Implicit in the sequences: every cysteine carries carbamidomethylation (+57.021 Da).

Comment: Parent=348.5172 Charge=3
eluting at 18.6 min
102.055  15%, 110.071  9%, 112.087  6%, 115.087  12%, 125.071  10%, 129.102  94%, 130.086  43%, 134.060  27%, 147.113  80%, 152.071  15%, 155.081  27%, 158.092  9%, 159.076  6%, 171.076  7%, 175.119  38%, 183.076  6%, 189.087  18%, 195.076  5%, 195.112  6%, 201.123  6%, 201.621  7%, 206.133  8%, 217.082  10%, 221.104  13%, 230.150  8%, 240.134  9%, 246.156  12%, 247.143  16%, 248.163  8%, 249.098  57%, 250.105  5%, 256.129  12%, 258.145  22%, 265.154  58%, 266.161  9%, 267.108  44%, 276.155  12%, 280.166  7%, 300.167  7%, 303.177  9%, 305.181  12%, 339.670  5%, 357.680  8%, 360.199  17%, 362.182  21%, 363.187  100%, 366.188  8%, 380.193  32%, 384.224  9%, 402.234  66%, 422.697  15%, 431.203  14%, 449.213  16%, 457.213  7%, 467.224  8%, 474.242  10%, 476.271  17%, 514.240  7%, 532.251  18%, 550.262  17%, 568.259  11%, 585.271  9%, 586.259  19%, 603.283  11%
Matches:
#1 EHLSTLSEK (very high, 99%)
Modified residues: none
Elemental formula: C44H74N12O17
Mass error: +0.3 ppm
Explained intensity: 52%
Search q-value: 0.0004
Protein: Apolipoprotein A-I (APOA1, P02647)
Location: 222-230
Organism: Homo sapiens
Precursor neutral mass: 1042.530 Da
Stretches of unproven order: E1-H2
Peaks accounted for:
102.055 → a1
110.071 → immonium H
129.102 → y1-H2O
130.086 → y1-NH3
134.060 → b2(2+)
147.113 → y1
171.076 → ST-H2O internal
189.087 → ST internal
201.123 → LS internal
217.082 → SE internal
249.098 → b2-H2O
258.145 → y2-H2O
267.108 → b2
276.155 → y2
362.182 → b3-H2O
363.187 → y3
380.193 → b3
467.224 → b4
476.271 → y4
550.262 → b5-H2O

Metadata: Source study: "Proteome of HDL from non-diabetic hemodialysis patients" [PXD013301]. Organism of origin: Homo sapiens. Protein cleavage by trypsin. Tandem mass spectra were obtained on Q Exactive.